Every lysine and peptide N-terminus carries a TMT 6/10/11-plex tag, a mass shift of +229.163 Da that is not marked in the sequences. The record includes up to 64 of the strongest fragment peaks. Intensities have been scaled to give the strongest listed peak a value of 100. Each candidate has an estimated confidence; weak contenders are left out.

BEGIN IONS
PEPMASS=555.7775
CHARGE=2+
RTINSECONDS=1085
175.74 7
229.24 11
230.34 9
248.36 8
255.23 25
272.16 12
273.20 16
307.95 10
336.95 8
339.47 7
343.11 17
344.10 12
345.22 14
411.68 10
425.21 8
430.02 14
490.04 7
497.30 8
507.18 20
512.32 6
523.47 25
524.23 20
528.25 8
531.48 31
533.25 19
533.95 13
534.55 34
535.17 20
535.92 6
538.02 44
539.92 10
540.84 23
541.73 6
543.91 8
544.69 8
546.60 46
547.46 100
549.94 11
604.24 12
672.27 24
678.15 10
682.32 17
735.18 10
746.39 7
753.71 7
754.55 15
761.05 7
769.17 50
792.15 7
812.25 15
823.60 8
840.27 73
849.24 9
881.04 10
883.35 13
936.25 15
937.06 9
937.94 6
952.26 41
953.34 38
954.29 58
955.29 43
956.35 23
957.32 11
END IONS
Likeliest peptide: GGYGGGGGGSR
Probability correct: 0.99
Other possibilities: n/a
Calculated mass: 1109.5417 Da
Error: -1.1 ppm
Backbone bonds with an ion: 7 of 10
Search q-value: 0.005
Ions assigned: y6 at 490.04 | b3 at 507.18 | parent-18^2+ at 546.60 | y8 at 604.24 | b6 at 678.15 | b7 at 735.18 | b8 at 792.15 | b9 at 849.24 | b10 at 936.25 | b10 M+1 at 937.06

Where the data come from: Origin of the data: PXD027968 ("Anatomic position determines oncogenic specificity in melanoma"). Species of origin: Homo sapiens. Conditions of this sample: strain: WM3918; material: melanoma cells; genotype: CRKL overexpression; extract: anti-V5 immunoprecipitation; multiplexed groups: V5-tagged CRKL bait (6 replicates) and untagged CRKL control (5 replicates). Peptides were produced with trypsin as the protease. The instrument in this experiment was Orbitrap Fusion Lumos; ions were fragmented by CID. Fragments were measured at unit resolution, so match them within 0.5 m/z.